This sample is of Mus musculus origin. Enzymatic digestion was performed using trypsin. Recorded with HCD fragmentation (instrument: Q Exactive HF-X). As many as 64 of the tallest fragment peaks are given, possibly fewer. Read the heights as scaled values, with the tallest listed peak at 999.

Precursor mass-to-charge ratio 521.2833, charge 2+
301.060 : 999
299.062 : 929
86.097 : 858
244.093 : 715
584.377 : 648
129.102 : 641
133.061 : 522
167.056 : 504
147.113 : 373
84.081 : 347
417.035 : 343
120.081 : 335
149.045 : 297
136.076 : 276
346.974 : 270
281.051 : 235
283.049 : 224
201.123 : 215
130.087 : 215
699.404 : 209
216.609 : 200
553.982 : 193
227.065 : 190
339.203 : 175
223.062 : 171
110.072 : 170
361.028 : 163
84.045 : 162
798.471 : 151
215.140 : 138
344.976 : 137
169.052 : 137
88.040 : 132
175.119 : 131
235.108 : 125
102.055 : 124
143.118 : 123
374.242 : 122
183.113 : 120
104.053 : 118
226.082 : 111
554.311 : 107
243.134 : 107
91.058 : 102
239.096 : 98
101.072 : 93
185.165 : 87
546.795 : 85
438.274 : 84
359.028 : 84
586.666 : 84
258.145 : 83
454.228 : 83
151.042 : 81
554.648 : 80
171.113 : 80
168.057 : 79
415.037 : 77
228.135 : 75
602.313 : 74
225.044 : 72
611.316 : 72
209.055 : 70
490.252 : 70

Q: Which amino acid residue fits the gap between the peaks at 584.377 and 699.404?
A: The separation is 115.027, consistent with aspartate (D) at residue mass 115.027.

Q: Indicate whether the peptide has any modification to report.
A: None.

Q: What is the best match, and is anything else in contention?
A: DQVDPLQVK
Certainty: near certain, 99%

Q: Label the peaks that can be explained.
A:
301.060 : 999 [?]
299.062 : 929 [?]
86.097 : 858 [imm L/I]
244.093 : 715 [b2]
584.377 : 648 [y5]
129.102 : 641 [y1-H2O]
133.061 : 522 [?]
167.056 : 504 [?]
147.113 : 373 [y1]
84.081 : 347 [imm K-NH3]
417.035 : 343 [?]
120.081 : 335 [?]
149.045 : 297 [?]
136.076 : 276 [?]
346.974 : 270 [?]
281.051 : 235 [?]
283.049 : 224 [?]
201.123 : 215 [?]
130.087 : 215 [y1-NH3]
699.404 : 209 [y6]
216.609 : 200 [?]
553.982 : 193 [?]
227.065 : 190 [b2-NH3]
339.203 : 175 [int(PLQ)]
223.062 : 171 [?]
110.072 : 170 [?]
361.028 : 163 [?]
84.045 : 162 [imm Q-NH3]
798.471 : 151 [y7]
215.140 : 138 [?]
344.976 : 137 [?]
169.052 : 137 [?]
88.040 : 132 [a1]
175.119 : 131 [?]
235.108 : 125 [?]
102.055 : 124 [?]
143.118 : 123 [?]
374.242 : 122 [y3]
183.113 : 120 [?]
104.053 : 118 [?]
226.082 : 111 [b2-H2O]
554.311 : 107 [?]
243.134 : 107 [?]
91.058 : 102 [?]
239.096 : 98 [?]
101.072 : 93 [imm Q]
185.165 : 87 [?]
546.795 : 85 [?]
438.274 : 84 [int(PLQV)]
359.028 : 84 [?]
586.666 : 84 [?]
258.145 : 83 [?]
454.228 : 83 [int(DPLQ)]
151.042 : 81 [?]
554.648 : 80 [?]
171.113 : 80 [?]
168.057 : 79 [?]
415.037 : 77 [?]
228.135 : 75 [?]
602.313 : 74 [?]
225.044 : 72 [?]
611.316 : 72 [?]
209.055 : 70 [?]
490.252 : 70 [?]

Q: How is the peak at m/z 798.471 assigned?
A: m/z 798.471, ion y7, the last 7 residues (VDPLQVK), charge 1+.

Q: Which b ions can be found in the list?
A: b2.

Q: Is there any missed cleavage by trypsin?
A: Missed cleavages: none.